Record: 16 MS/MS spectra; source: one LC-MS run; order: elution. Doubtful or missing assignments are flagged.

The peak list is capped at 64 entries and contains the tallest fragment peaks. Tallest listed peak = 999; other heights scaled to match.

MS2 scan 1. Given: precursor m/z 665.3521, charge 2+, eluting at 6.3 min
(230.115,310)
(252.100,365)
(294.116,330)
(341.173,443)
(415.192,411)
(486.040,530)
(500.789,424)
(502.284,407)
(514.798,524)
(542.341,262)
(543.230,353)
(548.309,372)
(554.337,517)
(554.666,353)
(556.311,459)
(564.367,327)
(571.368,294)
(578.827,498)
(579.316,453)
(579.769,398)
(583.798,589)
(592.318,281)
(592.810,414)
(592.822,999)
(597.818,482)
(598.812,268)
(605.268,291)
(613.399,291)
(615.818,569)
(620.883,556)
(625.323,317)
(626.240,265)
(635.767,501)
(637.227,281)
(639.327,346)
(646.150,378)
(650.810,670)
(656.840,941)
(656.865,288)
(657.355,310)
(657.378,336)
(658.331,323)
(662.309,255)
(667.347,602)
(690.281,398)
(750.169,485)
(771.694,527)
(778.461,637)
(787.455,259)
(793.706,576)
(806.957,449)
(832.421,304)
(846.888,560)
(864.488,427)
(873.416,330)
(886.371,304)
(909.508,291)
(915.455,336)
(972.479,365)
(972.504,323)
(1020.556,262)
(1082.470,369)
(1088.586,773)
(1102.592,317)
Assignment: TQKVIAHNQYQ, likely, 65%
Ion assignments: [(230.115, "b2"), (583.798, "b10-17^2"), (592.318, "b10^2"), (656.840, "prec-17^2"), (778.461, "b7"), (873.416, "y7"), (972.479, "y8"), (1020.556, "b9")]

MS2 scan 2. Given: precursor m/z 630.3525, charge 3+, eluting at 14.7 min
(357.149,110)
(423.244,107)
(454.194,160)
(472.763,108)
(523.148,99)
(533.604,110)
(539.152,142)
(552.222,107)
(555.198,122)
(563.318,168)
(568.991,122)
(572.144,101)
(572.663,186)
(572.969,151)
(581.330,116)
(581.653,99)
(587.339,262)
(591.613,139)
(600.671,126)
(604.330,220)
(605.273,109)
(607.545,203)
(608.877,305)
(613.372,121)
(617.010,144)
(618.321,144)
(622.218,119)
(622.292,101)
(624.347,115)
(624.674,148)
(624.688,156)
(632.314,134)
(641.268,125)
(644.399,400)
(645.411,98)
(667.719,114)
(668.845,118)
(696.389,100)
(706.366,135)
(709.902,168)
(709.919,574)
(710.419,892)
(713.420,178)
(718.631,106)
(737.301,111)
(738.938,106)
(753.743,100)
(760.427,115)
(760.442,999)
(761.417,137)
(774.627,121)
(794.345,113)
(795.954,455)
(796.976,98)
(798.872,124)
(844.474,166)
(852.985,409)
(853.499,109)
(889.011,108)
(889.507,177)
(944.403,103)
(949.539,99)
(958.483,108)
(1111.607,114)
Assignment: [+42.0106]-AANATMATSGSARKRLLK, probable, 90%
Share of listed intensity explained: 41%
Ion assignments: [(454.194, "b5-17"), (568.991, "y16^3"), (608.877, "y11^2"), (624.347, "prec-18^3"), (624.674, "prec-17^3"), (644.399, "y12^2"), (709.919, "y13^2"), (710.419, "y13^2 M+1"), (760.442, "y14^2"), (795.954, "y15^2"), (844.474, "y16-17^2"), (852.985, "y16^2")]

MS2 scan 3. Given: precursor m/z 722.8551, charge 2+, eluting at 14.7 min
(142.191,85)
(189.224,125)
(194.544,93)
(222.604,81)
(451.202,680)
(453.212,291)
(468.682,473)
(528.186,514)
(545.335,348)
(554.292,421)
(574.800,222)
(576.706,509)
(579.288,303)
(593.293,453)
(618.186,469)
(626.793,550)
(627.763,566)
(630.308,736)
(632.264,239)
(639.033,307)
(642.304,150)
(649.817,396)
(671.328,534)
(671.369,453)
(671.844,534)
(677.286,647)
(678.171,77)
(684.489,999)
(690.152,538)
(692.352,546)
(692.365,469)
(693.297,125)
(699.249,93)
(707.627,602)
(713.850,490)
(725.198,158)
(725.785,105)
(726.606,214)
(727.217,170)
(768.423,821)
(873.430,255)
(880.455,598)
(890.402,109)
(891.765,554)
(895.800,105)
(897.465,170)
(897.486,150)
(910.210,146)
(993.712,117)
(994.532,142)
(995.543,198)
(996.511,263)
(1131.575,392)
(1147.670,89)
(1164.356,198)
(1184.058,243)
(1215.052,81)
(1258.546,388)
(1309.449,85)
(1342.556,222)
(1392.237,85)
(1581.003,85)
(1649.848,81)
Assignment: [+42.0106]-AAEHPEPPKGELQ, likely, 75%
Ion assignments: [(649.817, "b12^2"), (671.369, "y6"), (677.286, "b6"), (713.850, "prec-18^2"), (768.423, "y7"), (897.465, "y8"), (1131.575, "y10")]

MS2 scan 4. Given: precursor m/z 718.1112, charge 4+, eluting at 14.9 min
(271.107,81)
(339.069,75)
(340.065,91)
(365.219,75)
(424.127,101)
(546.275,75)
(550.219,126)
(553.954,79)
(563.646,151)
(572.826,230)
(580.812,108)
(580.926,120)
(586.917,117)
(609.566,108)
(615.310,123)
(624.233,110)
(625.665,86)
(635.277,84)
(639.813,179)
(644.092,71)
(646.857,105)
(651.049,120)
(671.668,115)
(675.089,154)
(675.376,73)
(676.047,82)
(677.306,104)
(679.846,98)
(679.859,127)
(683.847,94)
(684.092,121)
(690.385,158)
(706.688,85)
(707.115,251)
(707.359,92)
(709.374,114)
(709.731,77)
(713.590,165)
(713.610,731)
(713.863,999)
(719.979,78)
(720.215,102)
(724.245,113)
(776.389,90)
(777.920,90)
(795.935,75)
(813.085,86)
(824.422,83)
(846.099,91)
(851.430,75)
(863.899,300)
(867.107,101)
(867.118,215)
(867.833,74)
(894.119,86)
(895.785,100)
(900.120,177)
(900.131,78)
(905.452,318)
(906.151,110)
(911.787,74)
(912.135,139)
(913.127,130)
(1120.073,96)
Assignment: FATDDRREGMTAFVEKRKANFKDH, probable, 90%
Share of listed intensity explained: 31%
Ion assignments: [(271.107, "y2"), (546.275, "y4"), (550.219, "b5"), (713.610, "prec-18^4"), (713.863, "prec-17^4"), (824.422, "b21^3"), (863.899, "b15^2"), (867.107, "b22^3"), (905.452, "b23^3")]

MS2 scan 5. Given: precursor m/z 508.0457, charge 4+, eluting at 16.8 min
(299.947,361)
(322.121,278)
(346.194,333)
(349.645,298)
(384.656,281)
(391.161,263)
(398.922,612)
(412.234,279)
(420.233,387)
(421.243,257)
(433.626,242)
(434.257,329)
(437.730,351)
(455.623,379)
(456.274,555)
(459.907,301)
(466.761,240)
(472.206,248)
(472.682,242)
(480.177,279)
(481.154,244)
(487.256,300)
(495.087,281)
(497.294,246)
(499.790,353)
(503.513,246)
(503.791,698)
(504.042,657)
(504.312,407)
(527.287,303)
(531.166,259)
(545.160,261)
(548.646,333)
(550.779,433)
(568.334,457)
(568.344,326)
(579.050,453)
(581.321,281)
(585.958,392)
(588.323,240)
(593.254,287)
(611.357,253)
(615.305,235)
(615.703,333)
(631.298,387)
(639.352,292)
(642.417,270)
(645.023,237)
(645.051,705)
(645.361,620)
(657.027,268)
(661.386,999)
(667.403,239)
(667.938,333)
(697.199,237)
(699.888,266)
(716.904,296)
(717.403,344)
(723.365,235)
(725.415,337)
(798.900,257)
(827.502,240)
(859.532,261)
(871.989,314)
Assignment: PSKGPLQSVQVFGRKKTAT, probable, 90%
Share of listed intensity explained: 20%
Ion assignments: [(346.194, "b7-17^2"), (503.791, "prec-17^4"), (504.042, "prec-17^4 M+1"), (568.334, "y10^2"), (615.703, "y17^3"), (661.386, "y12^2"), (716.904, "y13-17^2"), (717.403, "y13-17^2 M+1"), (725.415, "y13^2")]

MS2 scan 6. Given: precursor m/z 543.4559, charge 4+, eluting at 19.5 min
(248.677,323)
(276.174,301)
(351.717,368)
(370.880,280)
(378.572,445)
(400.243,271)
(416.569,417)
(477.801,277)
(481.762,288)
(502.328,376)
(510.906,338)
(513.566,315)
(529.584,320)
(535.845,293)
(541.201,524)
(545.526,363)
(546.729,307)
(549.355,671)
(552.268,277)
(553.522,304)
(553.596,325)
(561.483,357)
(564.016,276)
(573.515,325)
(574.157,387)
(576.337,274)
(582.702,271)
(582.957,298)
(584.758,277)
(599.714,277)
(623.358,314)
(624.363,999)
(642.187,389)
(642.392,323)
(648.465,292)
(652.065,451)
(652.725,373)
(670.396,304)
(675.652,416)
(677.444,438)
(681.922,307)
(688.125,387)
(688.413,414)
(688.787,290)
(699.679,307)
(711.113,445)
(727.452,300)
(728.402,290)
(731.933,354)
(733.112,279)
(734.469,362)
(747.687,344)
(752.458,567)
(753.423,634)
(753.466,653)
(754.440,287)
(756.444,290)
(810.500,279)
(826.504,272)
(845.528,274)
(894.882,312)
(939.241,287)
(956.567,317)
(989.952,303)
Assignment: unknown

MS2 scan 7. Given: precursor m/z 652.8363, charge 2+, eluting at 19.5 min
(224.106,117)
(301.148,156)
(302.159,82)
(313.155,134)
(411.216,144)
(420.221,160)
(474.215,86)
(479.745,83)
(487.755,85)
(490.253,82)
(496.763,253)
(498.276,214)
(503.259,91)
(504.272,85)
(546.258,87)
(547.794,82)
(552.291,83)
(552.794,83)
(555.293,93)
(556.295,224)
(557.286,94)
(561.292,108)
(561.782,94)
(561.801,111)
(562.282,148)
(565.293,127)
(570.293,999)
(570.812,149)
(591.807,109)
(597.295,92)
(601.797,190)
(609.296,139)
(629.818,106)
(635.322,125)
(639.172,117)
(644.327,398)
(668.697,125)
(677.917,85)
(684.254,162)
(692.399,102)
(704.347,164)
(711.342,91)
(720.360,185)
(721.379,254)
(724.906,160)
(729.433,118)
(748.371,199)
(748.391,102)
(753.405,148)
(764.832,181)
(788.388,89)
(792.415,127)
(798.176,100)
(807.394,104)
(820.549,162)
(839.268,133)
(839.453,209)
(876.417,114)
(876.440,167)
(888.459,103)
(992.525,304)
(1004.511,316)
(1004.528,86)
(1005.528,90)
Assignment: NSVKQYSGKFF, probable, 90%
Share of listed intensity explained: 40%
Ion assignments: [(301.148, "b3"), (313.155, "y2"), (420.221, "internal KQY"), (487.755, "b9-18^2"), (496.763, "b9^2"), (498.276, "y4"), (552.291, "y9^2"), (552.794, "y9^2 M+1"), (561.292, "b10-18^2"), (561.782, "b10-17^2"), (570.293, "b10^2"), (644.327, "prec-17^2"), (720.360, "b6"), (748.371, "y6"), (807.394, "b7"), (876.417, "y7"), (992.525, "b9"), (1004.528, "y8"), (1005.528, "y8 M+1")]

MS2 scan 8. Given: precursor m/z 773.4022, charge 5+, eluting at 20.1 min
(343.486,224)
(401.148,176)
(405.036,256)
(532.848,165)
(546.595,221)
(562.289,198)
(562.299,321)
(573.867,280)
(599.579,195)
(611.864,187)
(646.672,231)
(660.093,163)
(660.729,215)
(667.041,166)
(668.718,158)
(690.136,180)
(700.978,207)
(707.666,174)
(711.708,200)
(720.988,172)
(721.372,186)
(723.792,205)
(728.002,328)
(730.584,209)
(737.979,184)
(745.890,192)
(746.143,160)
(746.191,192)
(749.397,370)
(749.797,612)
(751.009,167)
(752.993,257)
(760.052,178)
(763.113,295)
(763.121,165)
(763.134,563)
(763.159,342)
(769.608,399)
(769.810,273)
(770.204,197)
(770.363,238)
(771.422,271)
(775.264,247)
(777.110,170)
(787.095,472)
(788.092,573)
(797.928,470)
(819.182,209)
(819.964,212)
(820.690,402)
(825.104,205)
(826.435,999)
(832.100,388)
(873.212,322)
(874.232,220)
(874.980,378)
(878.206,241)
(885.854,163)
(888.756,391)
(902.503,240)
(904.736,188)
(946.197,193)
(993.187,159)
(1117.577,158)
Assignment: no reliable match

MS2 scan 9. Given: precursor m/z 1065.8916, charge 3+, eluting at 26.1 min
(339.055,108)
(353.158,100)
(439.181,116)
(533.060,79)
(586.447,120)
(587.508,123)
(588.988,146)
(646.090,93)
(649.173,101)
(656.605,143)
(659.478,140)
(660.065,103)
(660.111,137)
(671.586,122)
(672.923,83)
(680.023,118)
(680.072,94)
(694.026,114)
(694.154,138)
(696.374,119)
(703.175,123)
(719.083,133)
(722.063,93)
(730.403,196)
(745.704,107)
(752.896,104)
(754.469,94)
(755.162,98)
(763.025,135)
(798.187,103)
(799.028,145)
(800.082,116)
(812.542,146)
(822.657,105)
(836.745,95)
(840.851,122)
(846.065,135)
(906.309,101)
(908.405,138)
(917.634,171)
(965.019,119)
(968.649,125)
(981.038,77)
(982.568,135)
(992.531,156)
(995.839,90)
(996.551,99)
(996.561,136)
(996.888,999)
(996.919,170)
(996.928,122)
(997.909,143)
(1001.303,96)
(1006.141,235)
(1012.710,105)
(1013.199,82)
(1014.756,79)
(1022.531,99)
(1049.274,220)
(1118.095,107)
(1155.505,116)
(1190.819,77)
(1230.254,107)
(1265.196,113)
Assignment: unassigned

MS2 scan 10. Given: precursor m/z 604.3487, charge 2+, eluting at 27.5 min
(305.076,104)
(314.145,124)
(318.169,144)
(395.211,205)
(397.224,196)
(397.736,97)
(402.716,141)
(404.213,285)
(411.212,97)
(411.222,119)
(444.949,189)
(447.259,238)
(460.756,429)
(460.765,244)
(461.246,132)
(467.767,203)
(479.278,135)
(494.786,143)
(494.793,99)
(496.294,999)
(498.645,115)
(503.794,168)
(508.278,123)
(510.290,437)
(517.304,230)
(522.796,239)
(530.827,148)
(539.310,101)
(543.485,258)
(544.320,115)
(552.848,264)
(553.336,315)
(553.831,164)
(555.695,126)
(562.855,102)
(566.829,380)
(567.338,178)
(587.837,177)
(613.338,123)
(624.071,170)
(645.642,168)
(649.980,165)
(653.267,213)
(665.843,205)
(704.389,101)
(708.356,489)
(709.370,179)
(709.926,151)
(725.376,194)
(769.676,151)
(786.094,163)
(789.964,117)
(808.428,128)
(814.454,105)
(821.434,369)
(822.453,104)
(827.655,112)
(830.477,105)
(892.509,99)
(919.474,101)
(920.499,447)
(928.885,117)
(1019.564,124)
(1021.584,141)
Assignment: MREYKLVVLG, likely, 75%
Ion assignments: [(411.222, "b6^2"), (460.756, "b7^2"), (510.290, "b8^2"), (566.829, "b9^2"), (708.356, "b5"), (821.434, "b6"), (892.509, "a7"), (920.499, "b7"), (1019.564, "b8")]

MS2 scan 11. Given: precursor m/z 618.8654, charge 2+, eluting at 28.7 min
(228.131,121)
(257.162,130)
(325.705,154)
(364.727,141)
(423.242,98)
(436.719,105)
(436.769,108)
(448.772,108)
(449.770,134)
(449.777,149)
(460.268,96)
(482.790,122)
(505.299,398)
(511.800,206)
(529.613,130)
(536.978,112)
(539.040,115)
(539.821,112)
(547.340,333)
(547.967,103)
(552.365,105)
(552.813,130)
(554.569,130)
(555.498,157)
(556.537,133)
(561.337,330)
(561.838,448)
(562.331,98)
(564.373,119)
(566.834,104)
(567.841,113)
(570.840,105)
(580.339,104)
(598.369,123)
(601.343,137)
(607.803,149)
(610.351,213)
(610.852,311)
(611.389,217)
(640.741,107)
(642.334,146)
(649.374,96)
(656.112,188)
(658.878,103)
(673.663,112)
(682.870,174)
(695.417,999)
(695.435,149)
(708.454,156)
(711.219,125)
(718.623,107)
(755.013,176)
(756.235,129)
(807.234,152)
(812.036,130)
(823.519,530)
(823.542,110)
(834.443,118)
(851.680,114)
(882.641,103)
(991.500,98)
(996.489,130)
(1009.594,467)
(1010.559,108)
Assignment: NLWKPRLNVP, confident, 99%
Share of listed intensity explained: 39%
Ion assignments: [(228.131, "b2"), (505.299, "y8^2"), (511.800, "b8^2"), (552.813, "b9-17^2"), (561.337, "b9^2"), (561.838, "y9^2"), (598.369, "y5"), (610.351, "prec-17^2"), (610.852, "prec-17^2 M+1"), (695.417, "y6"), (823.519, "y7"), (1009.594, "y8")]

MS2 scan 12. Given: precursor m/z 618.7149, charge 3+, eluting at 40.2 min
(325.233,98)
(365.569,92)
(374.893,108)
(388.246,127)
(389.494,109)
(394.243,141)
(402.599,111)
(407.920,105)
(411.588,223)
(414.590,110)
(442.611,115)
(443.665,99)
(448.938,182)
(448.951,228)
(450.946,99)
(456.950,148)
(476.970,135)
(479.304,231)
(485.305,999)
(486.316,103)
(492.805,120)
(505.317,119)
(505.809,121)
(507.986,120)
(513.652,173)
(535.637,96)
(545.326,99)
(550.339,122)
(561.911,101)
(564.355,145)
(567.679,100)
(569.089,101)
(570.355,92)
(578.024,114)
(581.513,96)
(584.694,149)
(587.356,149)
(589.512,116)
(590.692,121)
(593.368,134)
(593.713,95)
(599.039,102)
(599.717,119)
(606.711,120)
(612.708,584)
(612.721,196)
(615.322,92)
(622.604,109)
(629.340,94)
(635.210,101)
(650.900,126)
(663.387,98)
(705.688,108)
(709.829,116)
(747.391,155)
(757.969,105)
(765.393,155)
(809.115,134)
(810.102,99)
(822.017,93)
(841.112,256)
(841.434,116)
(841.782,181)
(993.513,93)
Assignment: unknown

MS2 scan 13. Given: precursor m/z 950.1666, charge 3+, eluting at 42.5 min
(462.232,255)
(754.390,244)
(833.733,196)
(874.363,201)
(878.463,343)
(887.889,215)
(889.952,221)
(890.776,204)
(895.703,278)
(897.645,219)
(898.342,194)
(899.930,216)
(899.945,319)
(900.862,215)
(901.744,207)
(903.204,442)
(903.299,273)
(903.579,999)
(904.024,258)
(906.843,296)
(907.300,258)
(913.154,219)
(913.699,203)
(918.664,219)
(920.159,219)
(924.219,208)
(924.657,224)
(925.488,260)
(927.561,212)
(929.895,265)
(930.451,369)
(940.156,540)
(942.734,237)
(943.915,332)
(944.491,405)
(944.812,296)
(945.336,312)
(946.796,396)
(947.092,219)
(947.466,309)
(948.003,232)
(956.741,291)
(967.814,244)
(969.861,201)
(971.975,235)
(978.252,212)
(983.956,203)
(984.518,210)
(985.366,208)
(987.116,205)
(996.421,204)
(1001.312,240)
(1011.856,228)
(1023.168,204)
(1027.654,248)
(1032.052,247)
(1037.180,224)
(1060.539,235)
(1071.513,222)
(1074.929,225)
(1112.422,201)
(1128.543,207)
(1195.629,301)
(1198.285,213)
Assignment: not identified

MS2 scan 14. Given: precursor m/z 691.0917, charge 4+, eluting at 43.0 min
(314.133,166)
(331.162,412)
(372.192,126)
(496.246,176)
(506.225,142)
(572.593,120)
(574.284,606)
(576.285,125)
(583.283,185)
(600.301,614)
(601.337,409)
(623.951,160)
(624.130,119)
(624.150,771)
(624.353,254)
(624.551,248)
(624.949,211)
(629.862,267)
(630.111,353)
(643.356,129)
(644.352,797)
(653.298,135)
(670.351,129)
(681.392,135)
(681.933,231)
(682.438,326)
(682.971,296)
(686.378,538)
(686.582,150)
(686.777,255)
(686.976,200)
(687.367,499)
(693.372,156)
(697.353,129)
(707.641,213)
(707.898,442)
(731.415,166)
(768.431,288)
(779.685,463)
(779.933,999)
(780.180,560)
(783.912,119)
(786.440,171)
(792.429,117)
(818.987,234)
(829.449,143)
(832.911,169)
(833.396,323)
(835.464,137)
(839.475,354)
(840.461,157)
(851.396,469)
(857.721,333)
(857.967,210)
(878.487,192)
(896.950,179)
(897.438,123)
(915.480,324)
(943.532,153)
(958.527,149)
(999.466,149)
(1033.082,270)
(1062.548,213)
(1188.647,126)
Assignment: EMDTFPTFKFDDPKFEVIDKPQS, probable, 90%
Share of listed intensity explained: 25%
Ion assignments: [(314.133, "y3-17"), (331.162, "y3"), (506.225, "internal KFDD"), (574.284, "y5"), (601.337, "internal PKFEV"), (644.352, "y11^2"), (686.582, "prec-18^4"), (687.367, "y6"), (768.431, "y7-18"), (786.440, "y7"), (832.911, "y14^2"), (915.480, "y8"), (1062.548, "y9")]

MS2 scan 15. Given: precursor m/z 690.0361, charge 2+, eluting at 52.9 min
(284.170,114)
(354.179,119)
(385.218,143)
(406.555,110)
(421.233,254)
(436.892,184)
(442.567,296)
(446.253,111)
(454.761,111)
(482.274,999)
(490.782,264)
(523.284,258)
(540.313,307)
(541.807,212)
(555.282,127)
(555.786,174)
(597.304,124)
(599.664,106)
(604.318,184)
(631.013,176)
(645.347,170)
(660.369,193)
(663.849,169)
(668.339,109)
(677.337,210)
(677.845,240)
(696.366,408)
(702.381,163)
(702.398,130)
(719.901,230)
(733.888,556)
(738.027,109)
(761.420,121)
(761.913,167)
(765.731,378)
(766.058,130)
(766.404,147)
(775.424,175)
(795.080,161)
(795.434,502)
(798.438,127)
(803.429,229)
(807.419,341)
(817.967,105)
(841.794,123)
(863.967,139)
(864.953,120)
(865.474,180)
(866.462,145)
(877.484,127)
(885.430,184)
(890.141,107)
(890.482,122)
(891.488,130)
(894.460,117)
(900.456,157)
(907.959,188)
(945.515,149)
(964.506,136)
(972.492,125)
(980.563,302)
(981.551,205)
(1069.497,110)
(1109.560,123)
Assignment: no peptide assigned

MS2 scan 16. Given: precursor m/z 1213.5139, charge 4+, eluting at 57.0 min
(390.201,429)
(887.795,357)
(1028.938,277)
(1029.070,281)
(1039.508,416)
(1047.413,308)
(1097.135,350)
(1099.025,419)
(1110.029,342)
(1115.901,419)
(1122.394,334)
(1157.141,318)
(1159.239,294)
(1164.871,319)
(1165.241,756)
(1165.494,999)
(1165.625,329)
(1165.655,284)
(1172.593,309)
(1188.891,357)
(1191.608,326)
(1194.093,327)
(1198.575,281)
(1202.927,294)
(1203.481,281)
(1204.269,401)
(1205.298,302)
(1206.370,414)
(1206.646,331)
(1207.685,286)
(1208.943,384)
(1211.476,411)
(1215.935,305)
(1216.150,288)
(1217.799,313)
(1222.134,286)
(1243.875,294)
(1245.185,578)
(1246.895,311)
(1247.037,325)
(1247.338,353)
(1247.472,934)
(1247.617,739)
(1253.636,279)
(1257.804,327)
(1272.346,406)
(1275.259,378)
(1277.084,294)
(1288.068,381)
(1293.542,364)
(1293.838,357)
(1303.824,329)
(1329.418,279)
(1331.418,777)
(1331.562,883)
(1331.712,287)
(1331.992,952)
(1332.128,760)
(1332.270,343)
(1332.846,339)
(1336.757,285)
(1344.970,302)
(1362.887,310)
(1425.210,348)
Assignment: unassigned

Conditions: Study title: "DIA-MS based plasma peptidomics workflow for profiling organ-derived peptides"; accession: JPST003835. Sampled organism(s): Mus musculus. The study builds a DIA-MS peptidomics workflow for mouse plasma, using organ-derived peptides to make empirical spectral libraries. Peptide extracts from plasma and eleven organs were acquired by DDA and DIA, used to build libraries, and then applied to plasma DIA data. Conditions of this sample: material: liver; extract: endogenous peptide extract. Prep note: protease digestion skipped. Instrument of acquisition: timsTOF HT.